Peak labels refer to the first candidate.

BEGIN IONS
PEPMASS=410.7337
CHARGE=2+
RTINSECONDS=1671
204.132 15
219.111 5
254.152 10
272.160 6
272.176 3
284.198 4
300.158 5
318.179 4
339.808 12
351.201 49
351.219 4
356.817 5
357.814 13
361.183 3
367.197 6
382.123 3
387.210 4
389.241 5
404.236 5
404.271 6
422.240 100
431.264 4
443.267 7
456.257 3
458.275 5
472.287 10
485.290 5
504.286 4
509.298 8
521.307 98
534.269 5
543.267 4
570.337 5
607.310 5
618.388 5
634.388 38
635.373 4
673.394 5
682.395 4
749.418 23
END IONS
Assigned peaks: 422.24 is y4, 521.31 is y5, 351.20 is y3, 634.39 is y6, 749.42 is y7, 204.13 is y2, 272.16 is a3, 300.16 is b3, 219.11 is int AF, 284.20 is int LVA, 431.26 is int LVAF, 318.18 is int VAF, 504.29 is y5-NH3
Candidate sequences:
1) ADLVAFGK (99%)
Monoisotopic mass: 819.4491 Da | Error: +4.6 ppm | Cleavages seen: 6 of 7 | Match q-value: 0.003 | Protein: Oxidoreductase, FMN-binding (BruAb2_0331, Q579C2) | Neutral mass: 819.453 Da | Order taken from the database: G7-K8

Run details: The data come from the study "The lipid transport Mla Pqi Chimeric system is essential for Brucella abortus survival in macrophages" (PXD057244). Sample origin: Brucella abortus. The sample: material: cell lysate; extract: Strep-tag affinity pull-down of MpcA (MagStrep XT beads). Digest: trypsin. For these measurements the instrument was timsTOF Pro.